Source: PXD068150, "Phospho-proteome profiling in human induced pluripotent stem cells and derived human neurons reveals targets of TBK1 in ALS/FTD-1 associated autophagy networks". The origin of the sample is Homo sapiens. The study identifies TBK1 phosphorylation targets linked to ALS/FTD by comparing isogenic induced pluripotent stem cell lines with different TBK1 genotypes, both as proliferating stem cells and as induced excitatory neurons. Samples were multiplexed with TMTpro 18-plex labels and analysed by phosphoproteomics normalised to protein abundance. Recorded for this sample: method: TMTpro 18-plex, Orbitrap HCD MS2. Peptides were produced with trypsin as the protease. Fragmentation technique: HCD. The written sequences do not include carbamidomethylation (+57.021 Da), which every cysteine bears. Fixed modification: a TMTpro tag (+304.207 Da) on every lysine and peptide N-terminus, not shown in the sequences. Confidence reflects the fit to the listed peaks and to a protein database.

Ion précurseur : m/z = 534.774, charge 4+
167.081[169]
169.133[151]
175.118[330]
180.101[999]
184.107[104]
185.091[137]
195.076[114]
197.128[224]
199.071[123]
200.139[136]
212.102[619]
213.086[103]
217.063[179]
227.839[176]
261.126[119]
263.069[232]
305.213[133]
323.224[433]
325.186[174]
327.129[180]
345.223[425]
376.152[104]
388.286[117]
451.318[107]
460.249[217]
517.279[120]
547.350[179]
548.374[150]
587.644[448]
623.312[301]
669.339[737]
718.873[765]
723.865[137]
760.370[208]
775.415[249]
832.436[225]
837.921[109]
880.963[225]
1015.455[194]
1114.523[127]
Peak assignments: y3 345.22, y1 175.12, y5 623.31, y4 460.25, y6 760.37, y9-H2O 1015.46, cleaved tag 305.21, y10-H2O 1114.52
Candidates, best first:
  IM(+15.99)DPNIVGSEHYDVAR	0.90
Mods: oxidation on M2; Formula: C86[13C]7H147N23[15N]2O30S; Calculated mass: 2135.0642 Da; Matched intensity: 19%; Backbone bonds with an ion: 5 of 15; Neutral mass: 2135.067 Da